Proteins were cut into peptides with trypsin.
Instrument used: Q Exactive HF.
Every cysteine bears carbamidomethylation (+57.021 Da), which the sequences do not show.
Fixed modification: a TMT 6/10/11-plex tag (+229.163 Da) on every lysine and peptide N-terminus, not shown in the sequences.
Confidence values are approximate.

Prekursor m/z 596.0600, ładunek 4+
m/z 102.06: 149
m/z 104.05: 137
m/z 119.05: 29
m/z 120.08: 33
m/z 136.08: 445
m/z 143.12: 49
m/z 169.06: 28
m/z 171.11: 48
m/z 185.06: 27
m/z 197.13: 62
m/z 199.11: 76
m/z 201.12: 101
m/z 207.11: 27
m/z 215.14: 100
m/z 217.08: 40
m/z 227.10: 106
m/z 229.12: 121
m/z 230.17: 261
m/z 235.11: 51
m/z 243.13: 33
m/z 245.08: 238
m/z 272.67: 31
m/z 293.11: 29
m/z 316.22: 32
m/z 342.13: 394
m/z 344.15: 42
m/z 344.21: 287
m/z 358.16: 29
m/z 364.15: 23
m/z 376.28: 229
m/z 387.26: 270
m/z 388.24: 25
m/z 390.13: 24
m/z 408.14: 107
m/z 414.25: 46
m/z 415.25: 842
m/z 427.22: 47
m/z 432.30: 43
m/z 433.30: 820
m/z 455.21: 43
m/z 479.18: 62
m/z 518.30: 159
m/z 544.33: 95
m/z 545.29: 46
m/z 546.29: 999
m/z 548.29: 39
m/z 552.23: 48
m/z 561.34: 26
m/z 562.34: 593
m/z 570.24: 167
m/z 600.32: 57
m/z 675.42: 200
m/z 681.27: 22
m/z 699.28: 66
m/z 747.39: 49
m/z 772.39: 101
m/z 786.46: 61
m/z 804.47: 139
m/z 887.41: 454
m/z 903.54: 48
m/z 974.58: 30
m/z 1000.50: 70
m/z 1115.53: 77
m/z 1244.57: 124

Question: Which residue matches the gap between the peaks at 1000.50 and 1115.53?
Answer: The step is 115.03; aspartate (D) has residue mass 115.03 and matches it.

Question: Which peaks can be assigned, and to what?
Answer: 102.06 [imm. E] | 104.05 [imm. M] | 136.08 [imm. Y] | 143.12 [internal-AV-CO] | 171.11 [internal-AV] | 199.11 [internal-PE-CO] | 201.12 [internal-DI-CO] | 207.11 [internal-YA-CO] | 215.14 [internal-EI-CO] | 217.08 [internal-ED-CO] | 227.10 [internal-PE] | 229.12 [internal-DI] | 230.17 [whole tag] | 235.11 [internal-YA] | 243.13 [internal-EI] | 245.08 [internal-ED] | 272.67 [y3-H2O++] | 293.11 [internal-EY] | 316.22 [a1] | 342.13 [internal-PED] | 344.15 [internal-DID] | 344.21 [b1] | 358.16 [internal-EDI] | 364.15 [internal-EYA] | 376.28 [y1] | 387.26 [a2] | 390.13 [internal-DEY-H2O] | 408.14 [internal-DEY] | 415.25 [b2] | 433.30 [y2] | 455.21 [internal-PEDI] | 479.18 [internal-DEYA] | 518.30 [a3] | 544.33 [y3-H2O] | 546.29 [b3] | 562.34 [y3] | 570.24 [internal-PEDID] | 675.42 [y4] | 699.28 [internal-PEDIDE] | 772.39 [b5] | 786.46 [y5-H2O] | 804.47 [y5] | 887.41 [b6] | 903.54 [y6] | 974.58 [y7] | 1000.50 [b7] | 1115.53 [b8] | 1244.57 [b9]

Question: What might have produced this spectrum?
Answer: NAMPEDIDEYAVEIEGK, 90%

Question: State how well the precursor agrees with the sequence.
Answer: The computed m/z is 596.0541; the error is therefore +9.9 ppm.

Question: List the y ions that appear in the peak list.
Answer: y1, y2, y3, y4, y5, y6 and y7.

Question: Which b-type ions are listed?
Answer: b1, b2, b3, b5, b6, b7, b8 and b9.

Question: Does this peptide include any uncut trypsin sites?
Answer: It has none.